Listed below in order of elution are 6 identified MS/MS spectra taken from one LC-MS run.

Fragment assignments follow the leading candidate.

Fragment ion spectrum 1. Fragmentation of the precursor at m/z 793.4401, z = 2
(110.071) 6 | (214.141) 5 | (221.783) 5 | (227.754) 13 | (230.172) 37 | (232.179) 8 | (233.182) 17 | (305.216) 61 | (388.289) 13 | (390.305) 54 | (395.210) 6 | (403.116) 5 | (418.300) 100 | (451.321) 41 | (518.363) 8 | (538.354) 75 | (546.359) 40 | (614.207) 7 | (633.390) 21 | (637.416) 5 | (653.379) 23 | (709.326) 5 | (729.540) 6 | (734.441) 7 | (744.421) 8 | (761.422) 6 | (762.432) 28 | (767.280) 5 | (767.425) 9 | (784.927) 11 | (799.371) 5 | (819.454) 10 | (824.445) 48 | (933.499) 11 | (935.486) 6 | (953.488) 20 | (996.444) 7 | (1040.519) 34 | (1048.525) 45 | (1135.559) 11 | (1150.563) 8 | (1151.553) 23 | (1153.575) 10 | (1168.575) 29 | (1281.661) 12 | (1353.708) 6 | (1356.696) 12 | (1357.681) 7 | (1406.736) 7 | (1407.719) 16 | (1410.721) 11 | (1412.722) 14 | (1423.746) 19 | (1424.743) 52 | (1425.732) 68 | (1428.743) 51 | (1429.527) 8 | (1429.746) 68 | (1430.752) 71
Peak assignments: {"305.216": "whole tag", "390.305": "a1", "418.300": "b1", "451.321": "y1", "518.363": "a2", "538.354": "y2", "546.359": "b2", "633.390": "b3", "653.379": "y3", "734.441": "a4", "744.421": "b4-H2O", "762.432": "b4", "767.425": "y4", "784.927": "p-NH3^2+", "819.454": "b5", "824.445": "y5", "933.499": "b6", "953.488": "y6", "1040.519": "y7", "1048.525": "b7", "1135.559": "b8", "1150.563": "y8-H2O", "1151.553": "y8-NH3", "1168.575": "y8"}
Likeliest peptide: [TMTpro]-IQSEGNDSK[TMTpro]
Confidence in the match: very high
Modified residues: a TMTpro tag on the N-terminus and a TMTpro tag on K9
Precursor error: +3.3 ppm
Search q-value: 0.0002

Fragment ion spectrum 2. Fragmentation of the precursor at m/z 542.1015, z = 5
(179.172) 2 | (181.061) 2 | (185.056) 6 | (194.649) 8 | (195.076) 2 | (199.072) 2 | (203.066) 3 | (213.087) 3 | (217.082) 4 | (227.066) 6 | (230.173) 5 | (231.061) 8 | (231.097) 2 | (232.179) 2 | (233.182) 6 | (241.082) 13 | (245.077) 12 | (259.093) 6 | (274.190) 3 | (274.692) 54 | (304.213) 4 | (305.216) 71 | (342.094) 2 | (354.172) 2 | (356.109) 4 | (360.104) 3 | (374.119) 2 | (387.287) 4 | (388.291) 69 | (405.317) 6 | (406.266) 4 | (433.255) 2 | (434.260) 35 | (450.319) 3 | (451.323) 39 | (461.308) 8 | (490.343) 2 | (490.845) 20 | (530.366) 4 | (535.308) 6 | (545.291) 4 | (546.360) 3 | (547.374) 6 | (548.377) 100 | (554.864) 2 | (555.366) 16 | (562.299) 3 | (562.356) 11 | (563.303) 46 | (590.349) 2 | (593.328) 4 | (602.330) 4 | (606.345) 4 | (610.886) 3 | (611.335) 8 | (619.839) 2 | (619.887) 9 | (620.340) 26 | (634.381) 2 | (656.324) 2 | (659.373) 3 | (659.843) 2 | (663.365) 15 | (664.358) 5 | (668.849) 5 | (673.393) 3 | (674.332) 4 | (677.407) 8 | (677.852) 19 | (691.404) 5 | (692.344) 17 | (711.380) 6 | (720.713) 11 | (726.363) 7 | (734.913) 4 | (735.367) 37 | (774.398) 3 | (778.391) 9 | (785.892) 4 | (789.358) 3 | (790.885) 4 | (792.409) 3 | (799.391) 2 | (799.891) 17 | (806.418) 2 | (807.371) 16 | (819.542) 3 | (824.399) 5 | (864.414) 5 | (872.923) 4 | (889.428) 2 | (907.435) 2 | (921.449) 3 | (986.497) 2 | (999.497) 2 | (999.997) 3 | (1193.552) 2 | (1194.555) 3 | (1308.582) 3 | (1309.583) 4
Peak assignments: {"203.066": "int. DD-CO", "217.082": "int. DE-CO", "227.066": "int. DE-H2O", "231.061": "int. DD", "231.097": "int. EE-CO", "241.082": "int. EE-H2O", "245.077": "int. DE", "259.093": "int. EE", "274.692": "y2^2+", "305.216": "whole tag", "342.094": "int. DDE-H2O", "356.109": "int. DEE-H2O", "360.104": "int. DDE", "374.119": "int. DEE", "406.266": "a1", "434.260": "b1", "451.323": "y1", "490.845": "y3^2+", "530.366": "y2-H2O", "535.308": "a2", "545.291": "b2-H2O", "546.360": "y4-H2O^2+", "548.377": "y2", "555.366": "y4^2+", "562.356": "int. EK[TMTpro]", "563.303": "b2", "610.886": "y5-H2O^2+", "611.335": "b5-NH3^2+", "619.887": "y5^2+", "634.381": "y8^3+", "663.365": "int. K[TMTpro]DD", "664.358": "a3", "668.849": "b6-NH3^2+", "674.332": "b3-H2O", "677.407": "y6^2+", "692.344": "b3", "726.363": "b7-NH3^2+", "734.913": "y7^2+", "789.358": "b4-NH3", "790.885": "b8-NH3^2+", "792.409": "int. K[TMTpro]DDE"}
Likeliest peptide: [TMTpro]-EEENK[TMTpro]DDEEK[TMTpro]PK[TMTpro]
Confidence in the match: high
Modified residues: a TMTpro tag on the N-terminus, a TMTpro tag on K5, a TMTpro tag on K10 and a TMTpro tag on K12
Precursor error: -5.7 ppm
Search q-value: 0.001

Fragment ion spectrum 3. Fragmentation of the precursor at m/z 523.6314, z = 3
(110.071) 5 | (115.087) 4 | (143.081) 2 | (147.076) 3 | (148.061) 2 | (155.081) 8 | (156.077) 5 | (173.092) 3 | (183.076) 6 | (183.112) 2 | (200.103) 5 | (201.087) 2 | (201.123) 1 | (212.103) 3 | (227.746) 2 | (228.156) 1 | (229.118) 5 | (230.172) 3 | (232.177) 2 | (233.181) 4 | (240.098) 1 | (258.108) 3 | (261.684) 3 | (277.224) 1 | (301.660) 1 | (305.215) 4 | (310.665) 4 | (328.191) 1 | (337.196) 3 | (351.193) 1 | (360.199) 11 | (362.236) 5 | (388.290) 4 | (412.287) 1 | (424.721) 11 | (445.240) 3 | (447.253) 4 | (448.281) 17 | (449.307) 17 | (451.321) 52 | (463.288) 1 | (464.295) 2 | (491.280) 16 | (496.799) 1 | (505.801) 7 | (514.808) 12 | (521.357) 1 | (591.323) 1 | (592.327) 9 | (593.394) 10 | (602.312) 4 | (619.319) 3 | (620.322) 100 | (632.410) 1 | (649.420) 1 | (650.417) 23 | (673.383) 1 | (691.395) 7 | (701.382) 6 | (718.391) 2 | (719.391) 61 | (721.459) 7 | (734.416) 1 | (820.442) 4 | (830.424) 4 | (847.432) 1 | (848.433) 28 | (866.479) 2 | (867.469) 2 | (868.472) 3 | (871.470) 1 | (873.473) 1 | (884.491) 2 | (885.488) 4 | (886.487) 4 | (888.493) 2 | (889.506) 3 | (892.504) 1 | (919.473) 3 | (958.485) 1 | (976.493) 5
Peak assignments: {"115.087": "int. AA-CO", "143.081": "int. AA", "173.092": "int. EA-CO", "183.076": "int. EA-H2O", "200.103": "int. AGA", "201.087": "int. EA", "201.123": "int. EV-CO", "229.118": "int. EV", "240.098": "int. EAG-H2O", "258.108": "int. EAG", "261.684": "y2^2+", "305.215": "whole tag", "362.236": "b1", "451.321": "y1", "463.288": "a2", "491.280": "b2", "592.327": "a3", "593.394": "y3", "602.312": "b3-H2O", "620.322": "b3", "632.410": "y4-H2O", "650.417": "y4", "691.395": "a4", "701.382": "b4-H2O", "719.391": "b4", "721.459": "y5", "820.442": "a5", "830.424": "b5-H2O", "848.433": "b5", "919.473": "b6", "958.485": "b7-H2O", "976.493": "b7"}
Likeliest peptide: [TMTpro]-GEEVEAGAAK[TMTpro]
Confidence in the match: very high
Modified residues: a TMTpro tag on the N-terminus and a TMTpro tag on K10
Precursor error: +1.3 ppm
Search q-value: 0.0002

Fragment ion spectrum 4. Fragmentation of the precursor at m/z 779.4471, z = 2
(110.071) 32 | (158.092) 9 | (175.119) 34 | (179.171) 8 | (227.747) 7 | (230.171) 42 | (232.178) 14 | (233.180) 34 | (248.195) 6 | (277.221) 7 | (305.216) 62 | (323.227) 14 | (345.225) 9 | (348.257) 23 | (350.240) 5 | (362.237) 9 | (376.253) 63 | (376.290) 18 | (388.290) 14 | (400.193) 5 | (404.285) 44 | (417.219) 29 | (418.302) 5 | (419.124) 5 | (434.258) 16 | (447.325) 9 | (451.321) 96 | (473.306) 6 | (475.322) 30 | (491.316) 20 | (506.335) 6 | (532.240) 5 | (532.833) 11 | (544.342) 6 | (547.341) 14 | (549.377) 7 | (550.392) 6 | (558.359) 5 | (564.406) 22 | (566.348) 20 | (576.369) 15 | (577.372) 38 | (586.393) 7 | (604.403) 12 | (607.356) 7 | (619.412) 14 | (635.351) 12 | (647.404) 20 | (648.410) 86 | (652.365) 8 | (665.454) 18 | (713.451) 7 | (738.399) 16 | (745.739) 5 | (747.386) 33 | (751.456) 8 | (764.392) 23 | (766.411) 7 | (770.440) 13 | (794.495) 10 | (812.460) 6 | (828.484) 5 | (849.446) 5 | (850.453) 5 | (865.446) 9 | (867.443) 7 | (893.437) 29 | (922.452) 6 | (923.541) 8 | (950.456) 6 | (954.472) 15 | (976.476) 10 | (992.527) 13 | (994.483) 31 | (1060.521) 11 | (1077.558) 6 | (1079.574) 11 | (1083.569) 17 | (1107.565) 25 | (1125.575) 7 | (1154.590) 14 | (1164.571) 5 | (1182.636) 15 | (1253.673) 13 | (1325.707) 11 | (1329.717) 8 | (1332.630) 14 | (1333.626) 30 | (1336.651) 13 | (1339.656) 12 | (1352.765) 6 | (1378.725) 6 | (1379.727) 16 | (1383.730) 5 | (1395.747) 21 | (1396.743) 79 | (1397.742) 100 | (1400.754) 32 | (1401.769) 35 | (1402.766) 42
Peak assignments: {"305.216": "whole tag", "348.257": "a1", "376.253": "b1", "419.124": "int. C[Carbamidomethyl]EE", "447.325": "a2", "451.321": "y1", "475.322": "b2", "564.406": "y2", "607.356": "a3", "635.351": "b3", "665.454": "y3", "764.392": "b4", "770.440": "p-H2O^2+", "794.495": "y4", "865.446": "a5", "893.437": "b5", "923.541": "y5", "976.476": "b6-H2O", "994.483": "b6", "1079.574": "a7", "1083.569": "y6", "1107.565": "b7", "1182.636": "y7"}
Likeliest peptide: [TMTpro]-AVC[Carbamidomethyl]EETLK[TMTpro]
Confidence in the match: very high
Modified residues: a TMTpro tag on the N-terminus, carbamidomethylation on C3 and a TMTpro tag on K8
Precursor error: +4.3 ppm
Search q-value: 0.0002

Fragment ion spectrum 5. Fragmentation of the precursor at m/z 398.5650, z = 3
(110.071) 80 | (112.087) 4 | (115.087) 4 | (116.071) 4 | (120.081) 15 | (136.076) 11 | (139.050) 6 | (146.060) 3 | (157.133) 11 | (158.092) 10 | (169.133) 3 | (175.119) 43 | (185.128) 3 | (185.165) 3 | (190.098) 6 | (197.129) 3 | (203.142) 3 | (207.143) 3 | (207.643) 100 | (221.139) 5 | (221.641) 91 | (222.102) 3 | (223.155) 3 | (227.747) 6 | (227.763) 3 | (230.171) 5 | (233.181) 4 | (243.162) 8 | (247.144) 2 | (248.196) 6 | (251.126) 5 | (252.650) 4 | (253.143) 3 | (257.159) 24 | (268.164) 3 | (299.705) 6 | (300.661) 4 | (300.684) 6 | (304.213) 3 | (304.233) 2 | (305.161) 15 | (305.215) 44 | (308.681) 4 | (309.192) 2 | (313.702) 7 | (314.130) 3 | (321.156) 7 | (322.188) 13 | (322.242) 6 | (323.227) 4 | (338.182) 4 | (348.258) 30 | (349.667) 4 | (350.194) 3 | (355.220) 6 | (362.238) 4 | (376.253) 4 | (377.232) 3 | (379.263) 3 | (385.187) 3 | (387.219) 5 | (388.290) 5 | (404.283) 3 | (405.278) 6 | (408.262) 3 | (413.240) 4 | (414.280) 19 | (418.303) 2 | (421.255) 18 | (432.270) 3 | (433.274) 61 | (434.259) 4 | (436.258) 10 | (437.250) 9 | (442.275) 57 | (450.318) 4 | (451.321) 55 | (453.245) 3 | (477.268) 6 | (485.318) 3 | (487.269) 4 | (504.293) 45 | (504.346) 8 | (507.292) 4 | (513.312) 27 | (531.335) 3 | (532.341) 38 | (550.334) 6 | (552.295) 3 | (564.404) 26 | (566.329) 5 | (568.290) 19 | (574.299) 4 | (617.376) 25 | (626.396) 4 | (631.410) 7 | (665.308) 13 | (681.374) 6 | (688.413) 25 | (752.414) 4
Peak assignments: {"110.071": "H immonium", "112.087": "R-NH3 immonium", "120.081": "F immonium", "158.092": "y1-NH3", "175.119": "y1", "221.641": "b1^2+", "257.159": "b2^2+", "305.161": "y2-NH3", "305.215": "whole tag", "313.702": "b3^2+", "322.188": "y2", "377.232": "p-CH4SO^3+", "387.219": "b4^2+", "414.280": "a1", "421.255": "y3", "442.275": "b1", "485.318": "a2", "504.293": "y4-CH4SO", "513.312": "b2", "568.290": "y4", "617.376": "y5-CH4SO", "626.396": "b3", "681.374": "y5", "688.413": "y6-CH4SO", "752.414": "y6"}
Likeliest peptide: [TMTpro]-HALM[Oxidation]VFR
Confidence in the match: very high
Modified residues: a TMTpro tag on the N-terminus and oxidation on M4
Precursor error: +1.7 ppm
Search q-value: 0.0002

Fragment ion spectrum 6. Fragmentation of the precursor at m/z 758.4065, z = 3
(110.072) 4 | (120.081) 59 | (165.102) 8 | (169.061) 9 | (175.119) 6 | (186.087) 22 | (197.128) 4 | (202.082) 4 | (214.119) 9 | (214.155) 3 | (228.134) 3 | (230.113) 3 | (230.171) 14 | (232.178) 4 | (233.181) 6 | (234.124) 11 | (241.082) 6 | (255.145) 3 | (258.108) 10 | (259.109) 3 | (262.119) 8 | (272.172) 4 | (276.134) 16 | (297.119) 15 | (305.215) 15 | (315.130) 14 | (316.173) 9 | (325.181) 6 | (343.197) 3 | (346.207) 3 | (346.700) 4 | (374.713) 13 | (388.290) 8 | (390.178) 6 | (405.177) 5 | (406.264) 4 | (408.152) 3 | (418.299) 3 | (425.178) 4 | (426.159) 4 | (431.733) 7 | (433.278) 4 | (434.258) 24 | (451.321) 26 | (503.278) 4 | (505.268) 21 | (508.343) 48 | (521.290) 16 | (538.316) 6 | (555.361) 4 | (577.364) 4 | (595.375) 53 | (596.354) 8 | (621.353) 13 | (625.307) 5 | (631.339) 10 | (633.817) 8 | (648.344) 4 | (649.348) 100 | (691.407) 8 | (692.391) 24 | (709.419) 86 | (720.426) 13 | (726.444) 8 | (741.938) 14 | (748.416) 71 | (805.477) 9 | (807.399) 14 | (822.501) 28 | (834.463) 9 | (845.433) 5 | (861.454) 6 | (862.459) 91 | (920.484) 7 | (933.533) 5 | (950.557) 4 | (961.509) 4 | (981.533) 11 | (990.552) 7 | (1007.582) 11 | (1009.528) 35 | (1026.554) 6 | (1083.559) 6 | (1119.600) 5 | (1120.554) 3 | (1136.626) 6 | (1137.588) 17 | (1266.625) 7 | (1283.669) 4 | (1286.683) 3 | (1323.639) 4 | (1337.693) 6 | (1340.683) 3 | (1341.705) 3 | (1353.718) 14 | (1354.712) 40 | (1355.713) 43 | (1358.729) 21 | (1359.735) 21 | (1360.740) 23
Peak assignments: {"120.081": "F immonium", "186.087": "int. GQ", "202.082": "int. NS", "214.119": "int. VN", "228.134": "int. QV", "230.113": "int. QE-CO", "234.124": "int. NF-CO", "258.108": "int. QE", "262.119": "int. NF", "276.134": "int. FQ", "297.119": "int. QEG-H2O", "305.215": "whole tag", "315.130": "int. QEG", "346.207": "y4-H2O^2+", "346.700": "y4-NH3^2+", "390.178": "int. NFQ", "405.177": "int. FQE", "406.264": "a1", "434.258": "b1", "451.321": "y1", "503.278": "b2-H2O", "508.343": "y2", "521.290": "b2", "577.364": "y3-H2O", "595.375": "y3", "621.353": "a3", "631.339": "b3-H2O", "649.348": "b3", "691.407": "y4-H2O", "692.391": "y4-NH3", "709.419": "y4", "720.426": "a4", "748.416": "b4", "805.477": "y5-NH3", "822.501": "y5", "834.463": "a5", "845.433": "b5-NH3", "862.459": "b5", "920.484": "y14^2+", "933.533": "y6-NH3", "950.557": "y6", "981.533": "a6", "990.552": "y7-NH3", "1007.582": "y7", "1009.528": "b6", "1119.600": "y8-NH3", "1120.554": "b7-NH3", "1136.626": "y8", "1137.588": "b7", "1266.625": "b8"}
Likeliest peptide: [TMTpro]-ESQVNFQEGQLNSGK[TMTpro]
Confidence in the match: very high
Modified residues: a TMTpro tag on the N-terminus and a TMTpro tag on K15
Precursor error: +1.4 ppm
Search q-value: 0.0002

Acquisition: The material is from Homo sapiens. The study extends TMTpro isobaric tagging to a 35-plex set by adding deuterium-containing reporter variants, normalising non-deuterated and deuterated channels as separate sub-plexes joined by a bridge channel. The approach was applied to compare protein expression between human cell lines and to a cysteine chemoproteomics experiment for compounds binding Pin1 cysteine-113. Sample details: material: cells. The sample was digested using trypsin. Fragmentation was carried out by HCD.